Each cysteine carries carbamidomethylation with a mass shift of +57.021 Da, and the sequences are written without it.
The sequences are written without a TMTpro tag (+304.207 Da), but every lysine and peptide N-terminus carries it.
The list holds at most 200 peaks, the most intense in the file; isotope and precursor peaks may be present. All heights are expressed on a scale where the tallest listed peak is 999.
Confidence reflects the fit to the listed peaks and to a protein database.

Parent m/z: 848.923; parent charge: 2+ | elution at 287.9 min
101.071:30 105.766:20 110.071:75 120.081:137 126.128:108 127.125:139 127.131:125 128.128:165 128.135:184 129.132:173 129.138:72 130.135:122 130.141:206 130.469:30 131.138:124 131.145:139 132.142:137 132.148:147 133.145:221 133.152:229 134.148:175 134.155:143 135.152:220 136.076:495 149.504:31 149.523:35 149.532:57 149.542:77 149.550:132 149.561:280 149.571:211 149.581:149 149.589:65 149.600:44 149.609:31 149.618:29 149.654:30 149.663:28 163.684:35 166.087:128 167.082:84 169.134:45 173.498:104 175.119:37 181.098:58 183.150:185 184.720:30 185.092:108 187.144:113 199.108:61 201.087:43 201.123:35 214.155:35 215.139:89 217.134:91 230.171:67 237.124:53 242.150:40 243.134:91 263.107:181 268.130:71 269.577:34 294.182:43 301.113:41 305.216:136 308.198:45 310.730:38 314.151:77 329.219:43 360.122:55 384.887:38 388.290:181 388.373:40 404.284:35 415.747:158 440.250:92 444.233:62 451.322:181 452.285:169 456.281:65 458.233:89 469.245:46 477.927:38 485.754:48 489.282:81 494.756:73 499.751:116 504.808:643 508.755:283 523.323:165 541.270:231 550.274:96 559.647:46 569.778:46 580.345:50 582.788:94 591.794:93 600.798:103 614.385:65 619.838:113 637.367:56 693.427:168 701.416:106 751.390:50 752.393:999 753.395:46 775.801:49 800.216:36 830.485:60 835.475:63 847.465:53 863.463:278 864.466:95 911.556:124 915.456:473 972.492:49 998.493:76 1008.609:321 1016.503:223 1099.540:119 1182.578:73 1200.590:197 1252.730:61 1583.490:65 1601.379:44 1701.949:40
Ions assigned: b5 (752.39) | Imm-Y (136.08) | b6 (915.46) | tag reporter (133.15) | b7 (1016.50) | tag reporter (133.15) | tag reporter (135.15) | tag reporter (130.14) | b9-H2O (1200.59) | tag reporter (128.14) | tag reporter (134.15) | tag reporter (129.13) | b1 (452.29) | b2 (523.32) | tag reporter (128.13) | tag reporter (132.15) | tag reporter (134.16) | tag reporter (131.15) | tag reporter (127.13) | Imm-F (120.08) | tag reporter (132.14) | intact tag (305.22) | y1 (166.09) | tag reporter (127.13) | tag reporter (131.14) | tag reporter (130.14) | b8-H2O (1099.54) | tag reporter (126.13) | b7-H2O (998.49) | tag reporter (129.14) | b4 (637.37) | y2 (237.12) | b3 (580.35) | b5 iso1 (753.40) | internal AGGD (301.11)
Candidate: FAGGDYTTTIEAF
Estimated confidence: 0.99
Theoretical neutral mass: 1695.8317 Da; Explained intensity: 44%; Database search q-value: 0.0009; Peptide ends: one end was not made by the enzyme

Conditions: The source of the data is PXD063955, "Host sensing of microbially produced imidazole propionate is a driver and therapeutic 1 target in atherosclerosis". Species of origin: Mus musculus. Proteolysis: trypsin. Acquired on Orbitrap Fusion with HCD.